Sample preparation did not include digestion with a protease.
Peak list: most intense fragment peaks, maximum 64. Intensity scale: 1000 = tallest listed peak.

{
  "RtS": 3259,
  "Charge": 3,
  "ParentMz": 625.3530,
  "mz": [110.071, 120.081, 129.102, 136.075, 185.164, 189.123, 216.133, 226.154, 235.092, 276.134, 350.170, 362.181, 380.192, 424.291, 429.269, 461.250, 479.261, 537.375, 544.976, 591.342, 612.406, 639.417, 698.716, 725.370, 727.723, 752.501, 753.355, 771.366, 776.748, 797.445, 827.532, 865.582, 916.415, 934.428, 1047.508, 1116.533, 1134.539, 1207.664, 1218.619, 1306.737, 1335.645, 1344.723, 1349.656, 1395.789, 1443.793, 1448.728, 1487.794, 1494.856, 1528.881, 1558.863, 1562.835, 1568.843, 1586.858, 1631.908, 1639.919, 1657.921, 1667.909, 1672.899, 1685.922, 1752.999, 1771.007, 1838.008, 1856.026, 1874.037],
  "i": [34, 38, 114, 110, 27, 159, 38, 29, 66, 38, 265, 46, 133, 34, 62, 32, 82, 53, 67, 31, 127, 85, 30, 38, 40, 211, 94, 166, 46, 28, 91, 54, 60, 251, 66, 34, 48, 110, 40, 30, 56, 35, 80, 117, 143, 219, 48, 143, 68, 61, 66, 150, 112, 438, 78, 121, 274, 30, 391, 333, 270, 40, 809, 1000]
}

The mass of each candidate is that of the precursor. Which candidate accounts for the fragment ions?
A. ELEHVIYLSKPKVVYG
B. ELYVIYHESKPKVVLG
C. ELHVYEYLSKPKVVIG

The peptide is ELHVYEYLSKPKVVIG (C). b and y ions matched in the spectrum: 1 for A, 9 for B and 15 for C.

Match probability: 99%
What each peak is: {"110.071": "imm. H", "136.075": "imm. Y", "189.123": "y2", "362.181": "b3-H2O", "380.192": "b3", "424.291": "int. PKVV", "461.250": "b4-H2O", "479.261": "b4", "537.375": "int. PKVVI", "612.406": "y6", "753.355": "b6-H2O", "771.366": "b6", "827.532": "y8", "916.415": "b7-H2O", "934.428": "b7", "1047.508": "b8", "1116.533": "b9-H2O", "1134.539": "b9", "1395.789": "y12", "1487.794": "b12", "1494.856": "y13", "1558.863": "a13", "1568.843": "b13-H2O", "1586.858": "b13", "1631.908": "y14", "1657.921": "a14", "1667.909": "b14-H2O", "1685.922": "b14", "1874.037": "parent"}